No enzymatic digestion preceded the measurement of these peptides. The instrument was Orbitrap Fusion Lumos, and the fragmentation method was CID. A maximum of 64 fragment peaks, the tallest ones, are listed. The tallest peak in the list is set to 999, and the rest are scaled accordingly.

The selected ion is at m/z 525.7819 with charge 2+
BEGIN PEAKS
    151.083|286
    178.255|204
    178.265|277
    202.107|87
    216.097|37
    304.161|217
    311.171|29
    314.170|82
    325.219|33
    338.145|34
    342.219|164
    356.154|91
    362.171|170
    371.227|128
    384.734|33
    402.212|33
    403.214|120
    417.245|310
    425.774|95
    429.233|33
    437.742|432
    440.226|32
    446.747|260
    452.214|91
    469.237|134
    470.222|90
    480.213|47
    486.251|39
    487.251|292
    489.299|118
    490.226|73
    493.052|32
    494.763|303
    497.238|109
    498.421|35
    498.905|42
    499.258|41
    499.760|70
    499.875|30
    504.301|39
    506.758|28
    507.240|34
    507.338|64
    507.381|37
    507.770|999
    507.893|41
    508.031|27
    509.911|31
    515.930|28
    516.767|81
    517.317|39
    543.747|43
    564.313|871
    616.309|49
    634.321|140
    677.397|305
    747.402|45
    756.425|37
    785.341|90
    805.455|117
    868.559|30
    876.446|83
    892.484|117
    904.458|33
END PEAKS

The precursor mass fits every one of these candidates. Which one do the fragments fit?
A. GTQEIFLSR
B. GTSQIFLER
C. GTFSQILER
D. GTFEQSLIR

B fits best.

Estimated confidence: firm, 99%
Identified fragments: 564.313 y4+, 437.742 y7-H2O++, 417.245 y3+, 677.397 y5+, 487.251 b5+, 446.747 y7++, 304.161 y2+, 634.321 b6+, 469.237 b5-H2O+, 892.484 y7+, 805.455 y6+, 356.154 b4-H2O+, 470.222 b5-NH3+, 876.446 b8+, 616.309 b6-H2O+, 747.402 b7+, 216.097 int SQ